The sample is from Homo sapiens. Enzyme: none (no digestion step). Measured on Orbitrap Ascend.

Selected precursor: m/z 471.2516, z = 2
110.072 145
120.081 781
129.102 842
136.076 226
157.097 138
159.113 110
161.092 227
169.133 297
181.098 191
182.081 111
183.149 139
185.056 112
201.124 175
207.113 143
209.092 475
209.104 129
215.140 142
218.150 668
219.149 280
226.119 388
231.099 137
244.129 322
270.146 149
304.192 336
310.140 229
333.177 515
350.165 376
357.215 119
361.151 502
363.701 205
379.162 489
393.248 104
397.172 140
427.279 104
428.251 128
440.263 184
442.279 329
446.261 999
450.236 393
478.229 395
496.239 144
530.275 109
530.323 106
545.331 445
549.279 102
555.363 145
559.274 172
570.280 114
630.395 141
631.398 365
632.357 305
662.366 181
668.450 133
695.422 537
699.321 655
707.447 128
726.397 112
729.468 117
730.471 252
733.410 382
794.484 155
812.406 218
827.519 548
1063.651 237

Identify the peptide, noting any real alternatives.
[-17.0265]-QPTSVLDKA - confident, 99%

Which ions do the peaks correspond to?
181.098 is a2 | 201.124 is y2-NH3 | 209.092 is b2 | 218.150 is y2 | 310.140 is b3 | 333.177 is y3 | 357.215 is internal-LDK | 379.162 is b4-H2O | 397.172 is b4 | 428.251 is y4-H2O | 446.261 is y4 | 478.229 is b5-H2O | 496.239 is b5 | 545.331 is y5 | 632.357 is y6 | 733.410 is y7

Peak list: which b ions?
b2, b3, b4 and b5.

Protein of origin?
Protein DEPP1 (DEPP1, Q9NTK1), residues 49 to 57.

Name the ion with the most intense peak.
The ion observed at m/z 446.261 is y4. It represents the last 4 residues (LDKA), charge 1+.

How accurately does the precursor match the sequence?
m/z (calc) = 471.2506; error = +2.2 ppm.